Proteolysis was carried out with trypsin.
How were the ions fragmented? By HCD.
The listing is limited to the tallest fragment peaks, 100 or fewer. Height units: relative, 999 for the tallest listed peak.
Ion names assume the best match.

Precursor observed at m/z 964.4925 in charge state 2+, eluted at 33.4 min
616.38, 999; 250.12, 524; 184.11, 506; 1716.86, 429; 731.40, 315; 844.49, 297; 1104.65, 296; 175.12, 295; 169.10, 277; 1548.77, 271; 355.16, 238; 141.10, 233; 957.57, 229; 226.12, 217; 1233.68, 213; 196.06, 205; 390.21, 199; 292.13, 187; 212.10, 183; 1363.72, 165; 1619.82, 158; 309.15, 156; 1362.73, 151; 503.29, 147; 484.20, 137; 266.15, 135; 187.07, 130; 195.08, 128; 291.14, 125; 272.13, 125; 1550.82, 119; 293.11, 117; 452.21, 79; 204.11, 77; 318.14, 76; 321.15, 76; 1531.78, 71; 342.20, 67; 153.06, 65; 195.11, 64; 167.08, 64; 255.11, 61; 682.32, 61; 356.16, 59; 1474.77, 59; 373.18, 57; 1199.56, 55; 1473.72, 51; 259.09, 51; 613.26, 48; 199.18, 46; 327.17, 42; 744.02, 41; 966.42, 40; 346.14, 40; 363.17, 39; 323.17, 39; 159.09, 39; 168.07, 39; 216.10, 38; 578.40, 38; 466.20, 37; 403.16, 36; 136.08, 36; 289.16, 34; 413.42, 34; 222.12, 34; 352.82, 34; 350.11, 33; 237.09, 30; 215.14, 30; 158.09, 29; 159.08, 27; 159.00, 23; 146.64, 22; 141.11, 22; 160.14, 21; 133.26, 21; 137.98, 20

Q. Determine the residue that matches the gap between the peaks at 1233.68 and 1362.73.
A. The spacing of 129.05 matches glutamate (E), whose residue mass is 129.04.

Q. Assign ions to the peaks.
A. 141.10 -> PA-CO internal, 158.09 -> y1-NH3, 159.08 -> GE-CO internal, 169.10 -> PA internal, 175.12 -> y1, 184.11 -> a2, 187.07 -> GE internal, 195.08 -> b2-NH3, 195.11 -> PP internal, 212.10 -> b2, 215.14 -> LT internal, 216.10 -> TN internal, 226.12 -> PAG internal, 259.09 -> EE internal, 266.15 -> PPA internal, 272.13 -> y2-NH3, 289.16 -> y2, 291.14 -> b3-H2O, 292.13 -> b3-NH3, 309.15 -> b3, 323.17 -> PPAG internal, 342.20 -> LLD internal, 355.16 -> PAGE internal, 363.17 -> b4-NH3, 373.18 -> y3-NH3, 390.21 -> y3, 452.21 -> PPAGE internal, 484.20 -> PAGEE internal, 503.29 -> y4, 616.38 -> y5, 731.40 -> y6, 844.49 -> y7, 957.57 -> y8, 1104.65 -> y9, 1233.68 -> y10, 1362.73 -> y11, 1363.72 -> y11 13C, 1474.77 -> y12-NH3, 1531.78 -> y13-NH3, 1548.77 -> y13, 1619.82 -> y14, 1716.86 -> y15

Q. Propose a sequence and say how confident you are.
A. {"NPPAGEEEFLLDLLTNR": "secure, 99%"}